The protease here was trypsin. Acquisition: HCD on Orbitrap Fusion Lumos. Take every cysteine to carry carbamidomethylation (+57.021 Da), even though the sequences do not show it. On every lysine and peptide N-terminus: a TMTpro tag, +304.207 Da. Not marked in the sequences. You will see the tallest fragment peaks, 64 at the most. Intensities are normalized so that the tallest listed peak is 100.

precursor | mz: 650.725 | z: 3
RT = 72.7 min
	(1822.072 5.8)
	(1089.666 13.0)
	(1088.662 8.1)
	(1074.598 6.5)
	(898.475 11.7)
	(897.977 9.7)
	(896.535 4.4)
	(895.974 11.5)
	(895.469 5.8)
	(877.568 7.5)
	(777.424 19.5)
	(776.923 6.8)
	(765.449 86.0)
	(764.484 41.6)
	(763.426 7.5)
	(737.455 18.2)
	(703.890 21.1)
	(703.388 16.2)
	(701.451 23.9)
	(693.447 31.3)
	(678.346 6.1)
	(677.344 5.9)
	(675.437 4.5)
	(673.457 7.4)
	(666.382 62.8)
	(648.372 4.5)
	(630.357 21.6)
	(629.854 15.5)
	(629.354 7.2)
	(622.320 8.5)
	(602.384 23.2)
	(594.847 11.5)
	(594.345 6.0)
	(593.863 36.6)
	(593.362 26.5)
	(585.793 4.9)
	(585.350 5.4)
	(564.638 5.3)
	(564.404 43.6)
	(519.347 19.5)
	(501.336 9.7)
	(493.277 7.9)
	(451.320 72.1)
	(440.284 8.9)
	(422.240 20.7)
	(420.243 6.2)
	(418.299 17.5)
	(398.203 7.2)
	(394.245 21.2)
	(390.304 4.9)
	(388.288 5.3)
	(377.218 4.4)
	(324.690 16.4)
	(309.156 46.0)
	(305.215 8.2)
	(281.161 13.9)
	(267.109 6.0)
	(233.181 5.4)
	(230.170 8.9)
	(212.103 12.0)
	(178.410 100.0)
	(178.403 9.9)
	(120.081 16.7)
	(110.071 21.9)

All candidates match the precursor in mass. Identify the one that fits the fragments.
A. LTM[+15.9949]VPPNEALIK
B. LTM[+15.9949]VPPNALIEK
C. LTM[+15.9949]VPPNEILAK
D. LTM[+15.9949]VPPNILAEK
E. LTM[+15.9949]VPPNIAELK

Candidate E, LTM[+15.9949]VPPNIAELK. Tally of matched b and y ions: 9 for A, 9 for B, 8 for C, 9 for D and 11 for E.

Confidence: 99%
What each peak is:
m/z 765.449: b4
m/z 451.320: y1
m/z 666.382: b3
m/z 309.156: int PPN
m/z 564.404: y2
m/z 764.484: y4
m/z 593.863: y8²⁺ 13C
m/z 693.447: y3
m/z 593.362: y8²⁺
m/z 701.451: b4-CH4SO
m/z 602.384: b3-CH4SO
m/z 422.240: int PPNI
m/z 519.347: b2
m/z 737.455: a4
m/z 418.299: b1
m/z 501.336: b2-H2O
m/z 622.320: int PPNIAE
m/z 305.215: intact tag
m/z 1088.662: y7
m/z 493.277: int PPNIA
m/z 877.568: y5
m/z 390.304: a1
m/z 675.437: y3-H2O
m/z 648.372: b3-H2O